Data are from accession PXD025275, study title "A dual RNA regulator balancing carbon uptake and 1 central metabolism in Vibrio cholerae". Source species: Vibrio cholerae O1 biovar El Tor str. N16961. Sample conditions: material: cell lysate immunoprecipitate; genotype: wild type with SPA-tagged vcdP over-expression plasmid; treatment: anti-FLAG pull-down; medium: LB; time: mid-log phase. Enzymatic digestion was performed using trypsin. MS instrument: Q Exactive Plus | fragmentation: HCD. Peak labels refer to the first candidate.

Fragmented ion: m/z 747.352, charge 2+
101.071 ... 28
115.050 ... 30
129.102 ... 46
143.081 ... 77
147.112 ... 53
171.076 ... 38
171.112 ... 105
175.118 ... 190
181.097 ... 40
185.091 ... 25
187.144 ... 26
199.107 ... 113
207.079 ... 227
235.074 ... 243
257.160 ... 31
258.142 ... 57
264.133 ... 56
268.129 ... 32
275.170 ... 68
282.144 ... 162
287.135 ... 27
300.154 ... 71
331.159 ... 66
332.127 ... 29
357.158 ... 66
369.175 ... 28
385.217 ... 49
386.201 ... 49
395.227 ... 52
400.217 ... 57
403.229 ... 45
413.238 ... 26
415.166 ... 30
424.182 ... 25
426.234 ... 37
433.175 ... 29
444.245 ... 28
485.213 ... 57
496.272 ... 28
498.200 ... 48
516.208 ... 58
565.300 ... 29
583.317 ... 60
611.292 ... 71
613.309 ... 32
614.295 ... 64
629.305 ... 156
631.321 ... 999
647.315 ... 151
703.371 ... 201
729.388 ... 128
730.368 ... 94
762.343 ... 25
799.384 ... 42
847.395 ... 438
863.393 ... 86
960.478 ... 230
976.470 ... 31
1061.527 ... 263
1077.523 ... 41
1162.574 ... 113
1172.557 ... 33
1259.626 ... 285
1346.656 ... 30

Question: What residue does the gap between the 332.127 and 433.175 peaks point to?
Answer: That is a gap of 101.048, so it matches threonine (T) (residue mass 101.048).

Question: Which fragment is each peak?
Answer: 147.11 -> y1 +K, 275.17 -> y2 +Q, 403.23 -> y3 +Q, 631.32 -> y5 +PM, 847.40 -> y7 +TD, 960.48 -> y8 +I, 1061.53 -> y9 +T, 1162.57 -> y10 +T, 1259.63 -> y11 +P, 1346.66 -> y12 +S, 235.07 -> b2 +M(+15.99)S, 332.13 -> b3 +P, 433.18 -> b4 +T, 129.10 -> y1-H2O, 257.16 -> y2-H2O, 258.14 -> y2-NH3, 385.22 -> y3-H2O, 386.20 -> y3-NH3, 614.30 -> y5-NH3, 171.08 -> b2-CH4SO, 268.13 -> b3-CH4SO, 369.18 -> b4-CH4SO, 415.17 -> b4-H2O, 516.21 -> b5-H2O, 799.38 -> b8-CH4SO, 207.08 -> a2, 171.11 -> PT-CO internal, 181.10 -> PT-H2O internal, 185.09 -> SP internal, 199.11 -> PT internal, 282.14 -> PTT-H2O internal, 300.15 -> PTT internal, 357.16 -> PMQ internal, 413.24 -> PTTI internal, 485.21 -> PMQQ internal, 101.07 -> Imm-Q

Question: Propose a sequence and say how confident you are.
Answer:
* M(+15.99)SPTTITDPMQQK, probability 0.99

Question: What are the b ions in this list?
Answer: b2, b3 and b4.

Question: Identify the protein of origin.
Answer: Membrane protein insertase YidC (yidC, Q9KVY4), residues 479 to 491.